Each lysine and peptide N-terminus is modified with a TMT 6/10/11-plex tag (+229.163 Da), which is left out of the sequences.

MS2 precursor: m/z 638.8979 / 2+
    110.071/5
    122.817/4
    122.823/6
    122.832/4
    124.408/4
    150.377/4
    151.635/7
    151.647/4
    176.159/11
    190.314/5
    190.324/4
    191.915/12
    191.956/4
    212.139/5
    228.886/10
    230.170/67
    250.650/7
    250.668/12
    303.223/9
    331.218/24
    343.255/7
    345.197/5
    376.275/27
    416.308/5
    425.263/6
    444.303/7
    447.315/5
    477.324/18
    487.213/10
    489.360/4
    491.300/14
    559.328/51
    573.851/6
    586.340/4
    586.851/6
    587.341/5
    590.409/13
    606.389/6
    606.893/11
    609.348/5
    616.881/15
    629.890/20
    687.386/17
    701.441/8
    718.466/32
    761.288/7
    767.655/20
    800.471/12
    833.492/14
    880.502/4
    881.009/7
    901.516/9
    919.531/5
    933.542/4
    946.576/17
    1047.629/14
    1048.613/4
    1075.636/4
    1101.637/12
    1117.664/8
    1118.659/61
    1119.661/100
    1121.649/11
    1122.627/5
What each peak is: 230.170: intact tag | 559.328: b3 | 718.466: y4 | 376.275: y1 | 331.218: b1 | 629.890: p-H2O 2+ | 477.324: y2 | 687.386: b4 | 946.576: y6 | 833.492: y5 | 590.409: y3 | 800.471: b5 | 901.516: b6 | 303.223: a1 | 701.441: y4-NH3 | 444.303: b2 | 416.308: a2
Putative IDs:
- TLDQLTK | 99%
Precursor error: +0.7 ppm | Measured neutral mass: 1275.781 Da

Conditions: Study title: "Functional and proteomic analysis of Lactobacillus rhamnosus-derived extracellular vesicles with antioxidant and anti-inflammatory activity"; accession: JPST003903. The sample originates from Lacticaseibacillus rhamnosus. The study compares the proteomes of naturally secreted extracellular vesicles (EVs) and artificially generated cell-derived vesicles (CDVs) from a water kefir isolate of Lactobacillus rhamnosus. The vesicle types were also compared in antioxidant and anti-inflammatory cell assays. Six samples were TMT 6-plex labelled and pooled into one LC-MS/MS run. Experimental condition: strain: BS-Pro-8 (KCTC 15876BP); material: bacterial vesicles (extracellular vesicles and cell-derived vesicles, pooled); method: TMT 6-plex, nano-LC C18, Orbitrap Exploris 480; tmt channels: extracellular vesicles and cell-derived vesicles. enzyme=trypsin. Precursors were fragmented using HCD.